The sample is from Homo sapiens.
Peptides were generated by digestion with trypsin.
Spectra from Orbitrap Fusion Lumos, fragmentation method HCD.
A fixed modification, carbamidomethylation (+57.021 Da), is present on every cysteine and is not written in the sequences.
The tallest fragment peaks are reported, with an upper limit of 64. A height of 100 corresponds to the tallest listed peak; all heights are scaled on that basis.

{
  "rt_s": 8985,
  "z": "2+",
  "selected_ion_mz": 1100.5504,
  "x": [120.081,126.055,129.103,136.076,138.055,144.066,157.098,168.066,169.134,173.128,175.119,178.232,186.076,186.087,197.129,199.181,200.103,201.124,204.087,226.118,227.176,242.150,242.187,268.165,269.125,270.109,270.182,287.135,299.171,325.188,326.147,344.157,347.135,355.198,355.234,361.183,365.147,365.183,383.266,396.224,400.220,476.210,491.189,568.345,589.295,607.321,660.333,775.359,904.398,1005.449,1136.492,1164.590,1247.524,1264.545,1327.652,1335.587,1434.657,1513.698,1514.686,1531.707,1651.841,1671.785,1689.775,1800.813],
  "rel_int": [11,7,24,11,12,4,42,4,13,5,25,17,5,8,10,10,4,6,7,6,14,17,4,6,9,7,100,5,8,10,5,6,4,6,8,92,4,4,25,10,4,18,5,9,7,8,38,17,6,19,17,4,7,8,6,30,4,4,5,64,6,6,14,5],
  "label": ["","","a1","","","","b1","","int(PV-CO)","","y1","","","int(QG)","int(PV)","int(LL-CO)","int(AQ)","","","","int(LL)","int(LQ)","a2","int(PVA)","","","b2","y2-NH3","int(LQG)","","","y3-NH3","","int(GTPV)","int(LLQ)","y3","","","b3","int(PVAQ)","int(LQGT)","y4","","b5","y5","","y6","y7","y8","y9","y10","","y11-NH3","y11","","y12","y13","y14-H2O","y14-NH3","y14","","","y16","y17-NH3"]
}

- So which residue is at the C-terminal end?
  Arginine [R].

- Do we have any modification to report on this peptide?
  Yes (carbamylation on the N-terminus).

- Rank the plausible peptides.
  [+43.0058]-ILLQGTPVAQMTEDAIDGER, 0.90